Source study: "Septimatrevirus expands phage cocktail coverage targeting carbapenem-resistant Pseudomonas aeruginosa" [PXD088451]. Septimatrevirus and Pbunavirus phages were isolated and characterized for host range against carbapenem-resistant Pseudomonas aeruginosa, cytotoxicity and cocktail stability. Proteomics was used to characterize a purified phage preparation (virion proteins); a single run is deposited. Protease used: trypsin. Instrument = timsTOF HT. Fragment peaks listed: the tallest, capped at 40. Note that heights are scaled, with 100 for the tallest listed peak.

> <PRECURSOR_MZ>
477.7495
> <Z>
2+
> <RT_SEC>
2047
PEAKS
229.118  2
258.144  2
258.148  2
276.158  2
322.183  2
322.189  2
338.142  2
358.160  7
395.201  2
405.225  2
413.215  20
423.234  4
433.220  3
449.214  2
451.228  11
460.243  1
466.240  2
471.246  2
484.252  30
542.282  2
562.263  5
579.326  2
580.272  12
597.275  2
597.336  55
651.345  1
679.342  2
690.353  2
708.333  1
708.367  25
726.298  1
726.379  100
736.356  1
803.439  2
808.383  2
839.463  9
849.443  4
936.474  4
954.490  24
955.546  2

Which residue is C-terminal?
That is lysine (K).

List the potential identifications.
{"DLELAHEK": "near certain"}

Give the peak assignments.
y6 at 726.379, y5 at 597.336, y4 at 484.252, y6-H2O at 708.367, precursor at 954.490, y3 at 413.215, int ELAH at 451.228, y7 at 839.463, b3 at 358.160, b2 at 229.118, y5-H2O at 579.326, b4 at 471.246, y3-H2O at 395.201, y2 at 276.158, int LAH at 322.189, y2-H2O at 258.144, b6 at 679.342, b7 at 808.383, b5 at 542.282, y4-H2O at 466.240, a6 at 651.345

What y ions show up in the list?
y2, y3, y4, y5, y6 and y7.

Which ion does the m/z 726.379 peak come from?
The peak at m/z 726.379 belongs to y6, i.e. the last 6 residues (ELAHEK), charge 1+.

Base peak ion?
Assignment for m/z 726.379: y6, i.e. the last 6 residues (ELAHEK), charge 1+.